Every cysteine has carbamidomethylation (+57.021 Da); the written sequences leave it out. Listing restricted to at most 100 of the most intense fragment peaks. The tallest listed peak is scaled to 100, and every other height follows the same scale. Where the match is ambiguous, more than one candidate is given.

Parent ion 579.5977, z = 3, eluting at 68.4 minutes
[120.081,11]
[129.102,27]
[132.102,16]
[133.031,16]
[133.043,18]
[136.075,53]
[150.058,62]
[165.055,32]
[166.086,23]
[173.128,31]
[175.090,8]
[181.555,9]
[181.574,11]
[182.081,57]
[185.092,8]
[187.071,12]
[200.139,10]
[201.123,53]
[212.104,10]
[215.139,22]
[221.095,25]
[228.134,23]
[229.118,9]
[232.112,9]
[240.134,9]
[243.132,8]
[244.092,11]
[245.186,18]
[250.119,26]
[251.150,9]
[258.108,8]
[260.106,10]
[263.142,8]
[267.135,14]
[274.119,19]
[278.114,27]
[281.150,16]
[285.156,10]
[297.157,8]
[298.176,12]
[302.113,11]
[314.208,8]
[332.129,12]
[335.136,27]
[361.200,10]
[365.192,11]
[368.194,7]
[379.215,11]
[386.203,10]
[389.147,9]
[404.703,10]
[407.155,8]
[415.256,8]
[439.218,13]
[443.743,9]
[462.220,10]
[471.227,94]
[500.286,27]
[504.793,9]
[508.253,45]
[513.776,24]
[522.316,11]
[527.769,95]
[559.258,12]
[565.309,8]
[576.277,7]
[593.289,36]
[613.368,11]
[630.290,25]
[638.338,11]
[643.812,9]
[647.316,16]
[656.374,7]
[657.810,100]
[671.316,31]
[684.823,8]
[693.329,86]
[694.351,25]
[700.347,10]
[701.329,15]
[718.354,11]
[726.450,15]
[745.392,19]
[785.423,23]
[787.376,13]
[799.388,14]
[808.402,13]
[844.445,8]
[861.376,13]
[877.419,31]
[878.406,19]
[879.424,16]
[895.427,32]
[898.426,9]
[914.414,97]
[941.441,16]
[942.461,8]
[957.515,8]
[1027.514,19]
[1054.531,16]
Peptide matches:
- VRASSHSTDLMEAMAM [99%]
Monoisotopic mass: 1735.7692 Da; Backbone bonds with an ion: 8 of 15; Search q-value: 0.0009; Protein match: Isoform M1 of Pyruvate kinase PKM (PKM, P14618-2); Termini: one end was not made by the enzyme
Explained peaks:
  120.081 b2-NH3++
  150.058 y1
  221.095 y2
  332.129 int(MEA)
  404.703 b8-H2O++
  462.220 b9-H2O++
  471.227 b9++
  527.769 b10++
  593.289 b11++
  638.338 b6
  657.810 b12++
  693.329 b13++
  808.402 b8-H2O
  941.441 b9
  1054.531 b10

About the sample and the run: Source organism: Homo sapiens. The protease here was chymotrypsin. Acquisition: HCD on Orbitrap Eclipse.